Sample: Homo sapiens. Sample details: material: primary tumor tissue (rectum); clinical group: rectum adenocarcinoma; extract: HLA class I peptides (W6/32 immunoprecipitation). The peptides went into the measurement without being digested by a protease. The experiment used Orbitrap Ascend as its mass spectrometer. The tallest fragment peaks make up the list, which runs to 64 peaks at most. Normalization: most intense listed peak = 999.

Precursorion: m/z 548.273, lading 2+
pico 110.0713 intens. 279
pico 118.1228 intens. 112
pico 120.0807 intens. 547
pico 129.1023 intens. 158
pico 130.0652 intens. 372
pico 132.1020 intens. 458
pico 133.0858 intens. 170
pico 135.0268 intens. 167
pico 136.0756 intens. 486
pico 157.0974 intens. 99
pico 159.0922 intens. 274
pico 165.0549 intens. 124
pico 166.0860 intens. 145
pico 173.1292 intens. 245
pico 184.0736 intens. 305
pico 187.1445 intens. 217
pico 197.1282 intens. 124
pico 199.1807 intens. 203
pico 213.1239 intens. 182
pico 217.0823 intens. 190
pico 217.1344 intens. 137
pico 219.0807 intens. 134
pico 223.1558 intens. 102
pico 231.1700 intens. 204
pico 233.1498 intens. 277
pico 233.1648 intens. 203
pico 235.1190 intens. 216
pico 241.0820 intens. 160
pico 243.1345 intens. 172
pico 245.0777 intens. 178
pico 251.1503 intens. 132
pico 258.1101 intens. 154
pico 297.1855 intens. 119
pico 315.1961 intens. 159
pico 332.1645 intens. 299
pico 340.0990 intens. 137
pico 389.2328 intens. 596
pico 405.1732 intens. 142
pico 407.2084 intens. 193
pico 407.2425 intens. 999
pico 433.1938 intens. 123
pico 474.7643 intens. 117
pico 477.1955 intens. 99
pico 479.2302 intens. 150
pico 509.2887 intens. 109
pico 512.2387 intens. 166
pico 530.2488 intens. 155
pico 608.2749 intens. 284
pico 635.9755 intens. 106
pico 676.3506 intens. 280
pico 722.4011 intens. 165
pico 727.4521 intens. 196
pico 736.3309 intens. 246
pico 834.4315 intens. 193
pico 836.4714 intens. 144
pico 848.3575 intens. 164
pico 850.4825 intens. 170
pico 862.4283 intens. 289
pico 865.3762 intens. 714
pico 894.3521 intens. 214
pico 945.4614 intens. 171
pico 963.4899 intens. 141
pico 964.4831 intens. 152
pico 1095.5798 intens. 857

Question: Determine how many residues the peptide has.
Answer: It has 9 residues.

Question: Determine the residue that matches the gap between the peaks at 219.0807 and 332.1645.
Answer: For a gap of 113.0838, the match is leucine or isoleucine (L/I), with residue mass 113.0841.

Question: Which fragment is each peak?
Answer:
b7: 865.3762
F immonium: 120.0807
y1: 132.1020
b3: 332.1645
b5: 608.2749
b6: 736.3309
y2: 231.1700
b7-17: 848.3575
b4: 479.2302
b2: 219.0807

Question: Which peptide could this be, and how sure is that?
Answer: M[Oxidation]ALFEQEVL 99%

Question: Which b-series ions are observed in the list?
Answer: b2, b3, b4, b5, b6 and b7.

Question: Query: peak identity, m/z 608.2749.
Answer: The peak at m/z 608.2749 is assigned to b5, which represents the first 5 residues (MALFE), charge 1+.